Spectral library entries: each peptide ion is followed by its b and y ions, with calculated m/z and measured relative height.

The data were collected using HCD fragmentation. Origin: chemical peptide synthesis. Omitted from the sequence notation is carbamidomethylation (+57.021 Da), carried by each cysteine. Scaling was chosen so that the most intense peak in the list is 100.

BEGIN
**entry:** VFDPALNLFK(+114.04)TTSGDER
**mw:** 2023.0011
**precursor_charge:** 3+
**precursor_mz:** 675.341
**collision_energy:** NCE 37
mz,Height [%],label
175.119,55,y1
247.144,29,b2
304.162,64,y2
362.171,18,b3
476.210,17,y4
563.242,42,y5
634.318,5,y10 2+
664.290,54,y6
765.337,100,y7
774.906,6,b13 2+
831.926,6,y14 2+
1007.475,56,y8
1154.544,72,y9
1267.628,32,y10
1381.671,48,y11
1494.755,10,y12
1565.792,5,y13
END

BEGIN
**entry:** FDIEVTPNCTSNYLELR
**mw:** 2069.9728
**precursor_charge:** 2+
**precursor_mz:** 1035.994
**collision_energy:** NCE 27
mz,Height [%],label
175.119,4,y1
263.103,10,b2
288.203,8,y2
376.187,12,b3
417.246,5,y3
505.229,25,b4
530.330,4,y4
604.298,12,b5
683.825,22,y11 2+
693.393,3,y5
705.345,10,b6
734.348,13,y12 2+
807.436,2,y6
894.468,6,y7
995.516,5,y8
1155.546,5,y9
1269.589,4,y10
1366.642,100,y11
1467.690,46,y12
1566.758,11,y13
1695.801,2,y14
END

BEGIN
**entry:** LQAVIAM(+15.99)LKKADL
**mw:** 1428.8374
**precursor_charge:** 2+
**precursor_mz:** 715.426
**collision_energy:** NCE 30
mz,Height [%],label
132.102,6,y1
242.150,93,b2
247.129,4,y2
313.187,100,b3
412.255,40,b4
446.261,20,y4
453.260,4,y8 2+
509.802,7,y9 2+
525.340,6,b5
556.847,2,b10 2+
559.336,9,y10 2+
574.356,15,y5
592.365,10,b11 2+
594.855,26,y11 2+
596.377,2,b6
649.879,39,b12 2+
658.884,34,y12 2+
687.440,9,y6
743.412,3,b7
834.475,11,y7
856.496,2,b8
905.512,40,y8
984.591,3,b9
1018.597,41,y9
1112.686,3,b10
1117.665,15,y10
1188.702,36,y11
END

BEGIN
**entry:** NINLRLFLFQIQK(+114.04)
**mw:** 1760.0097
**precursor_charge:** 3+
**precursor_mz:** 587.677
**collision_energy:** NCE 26
mz,Height [%],label
228.134,21,b2
261.156,41,y1
362.727,6,b6 2+
389.214,35,y2
492.803,8,b8 2+
502.298,12,y3
566.337,7,b9 2+
630.357,21,y4
710.427,16,y10 2+
724.446,9,b6
767.449,100,y11 2+
777.425,22,y5
823.991,15,y12 2+
871.515,16,b7
890.509,11,y6
984.599,20,b8
1259.726,7,b10
END

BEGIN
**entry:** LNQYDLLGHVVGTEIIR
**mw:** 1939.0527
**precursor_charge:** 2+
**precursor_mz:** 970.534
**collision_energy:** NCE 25
mz,Height [%],label
175.119,21,y1
228.134,6,b2
288.203,7,y2
356.193,20,b3
401.287,9,y3
512.301,3,y9 2+
519.256,7,b4
530.330,6,y4
597.354,1,y11 2+
631.377,6,y5
634.283,19,b5
653.896,7,y12 2+
688.399,47,y6
711.409,8,y13 2+
747.367,21,b6
787.467,49,y7
792.941,17,y14 2+
856.970,21,y15 2+
860.451,19,b7
886.536,32,y8
913.992,16,y16 2+
917.473,8,b8
1023.595,37,y9
1054.532,20,b9
1080.616,100,y10
1153.600,25,b10
1193.700,32,y11
1252.668,22,b11
1306.784,19,y12
1309.690,3,b12
1410.738,2,b13
1421.811,17,y13
1539.780,3,b14
1584.874,8,y14
1652.864,2,b15
1765.948,5,b16
END

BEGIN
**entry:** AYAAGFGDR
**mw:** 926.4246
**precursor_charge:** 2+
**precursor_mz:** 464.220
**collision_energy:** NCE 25
mz,Height [%],label
175.119,3,y1
235.108,51,b2
306.145,31,b3
311.651,1,y6 2+
347.167,11,y3
377.182,6,b4
428.701,6,y8 2+
434.203,2,b5
494.236,8,y4
551.257,44,y5
622.294,49,y6
693.331,100,y7
856.395,2,y8
END

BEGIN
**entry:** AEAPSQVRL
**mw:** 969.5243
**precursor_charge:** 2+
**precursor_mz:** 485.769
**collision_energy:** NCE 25
mz,Height [%],label
132.102,1,y1
201.087,67,b2
272.124,27,b3
288.203,4,y2
301.685,1,y5 2+
350.211,94,y6 2+
385.730,76,y7 2+
387.271,4,y3
450.251,1,y8 2+
515.330,4,y4
602.362,14,y5
699.415,100,y6
770.452,48,y7
END

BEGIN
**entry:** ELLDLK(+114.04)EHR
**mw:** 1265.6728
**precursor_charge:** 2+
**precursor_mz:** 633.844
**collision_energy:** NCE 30
mz,Height [%],label
175.119,26,y1
243.134,53,b2
312.178,30,y2
356.218,4,b3
398.725,23,y5 2+
441.220,32,y3
456.238,28,y6 2+
471.245,15,b4
512.780,63,y7 2+
569.322,21,y8 2+
584.329,4,b5
683.358,46,y4
796.442,49,y5
911.469,100,y6
955.509,2,b7
1024.553,62,y7
1092.568,6,b8
1137.637,2,y8
END

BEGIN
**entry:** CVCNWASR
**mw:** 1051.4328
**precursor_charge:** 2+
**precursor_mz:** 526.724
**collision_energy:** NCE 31
mz,Height [%],label
175.119,8,y1
260.106,29,b2
262.151,10,y2
333.188,20,y3
397.174,5,y6 2+
420.137,8,b3
519.267,20,y4
534.180,2,b4
633.310,29,y5
793.341,100,y6
892.409,7,y7
END

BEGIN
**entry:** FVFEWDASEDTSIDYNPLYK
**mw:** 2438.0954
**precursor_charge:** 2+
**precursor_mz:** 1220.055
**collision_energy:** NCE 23
mz,Height [%],label
147.113,6,y1
247.144,15,b2
310.176,20,y2
394.213,7,b3
520.313,100,y4
523.255,23,b4
634.356,43,y5
709.334,27,b5
797.419,21,y6
824.361,18,b6
895.398,32,b7
912.446,93,y7
958.931,5,y16 2+
982.430,16,b8
1023.452,7,y17 2+
1025.530,15,y8
1096.987,43,y18 2+
1111.473,14,b9
1112.562,37,y9
1213.610,24,y10
1226.500,12,b10
1327.548,18,b11
1328.637,40,y11
1457.679,23,y12
1527.664,6,b13
1544.712,33,y13
1615.749,16,y14
1730.776,7,y15
END

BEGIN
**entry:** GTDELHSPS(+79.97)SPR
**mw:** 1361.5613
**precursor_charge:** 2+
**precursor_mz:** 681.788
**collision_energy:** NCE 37
mz,Height [%],label
175.119,24,y1
272.172,100,y2
274.103,11,b3
403.146,18,b4
516.230,4,b5
623.255,5,y5
653.289,18,b6
740.321,18,b7
847.346,5,y7
END

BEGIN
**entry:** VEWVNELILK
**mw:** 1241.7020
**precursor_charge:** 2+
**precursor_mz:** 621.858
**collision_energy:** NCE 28
mz,Height [%],label
147.113,8,y1
229.118,49,b2
260.197,11,y2
373.281,7,y3
414.763,2,y7 2+
415.198,19,b3
486.365,6,y4
507.803,28,y8 2+
514.266,3,b4
572.324,1,y9 2+
615.408,6,y5
729.451,53,y6
828.519,44,y7
870.436,2,b7
1014.598,100,y8
1143.641,12,y9
END

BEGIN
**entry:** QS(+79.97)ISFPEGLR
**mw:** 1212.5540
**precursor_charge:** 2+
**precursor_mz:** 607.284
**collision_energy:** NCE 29
mz,Height [%],label
175.119,4,y1
286.164,9,y5 2+
296.064,3,b2
345.224,10,y3
359.698,4,y6 2+
409.148,1,b3
474.267,5,y4
571.320,100,y5
718.388,22,y6
805.420,41,y7
918.504,10,y8
1085.503,2,y9
END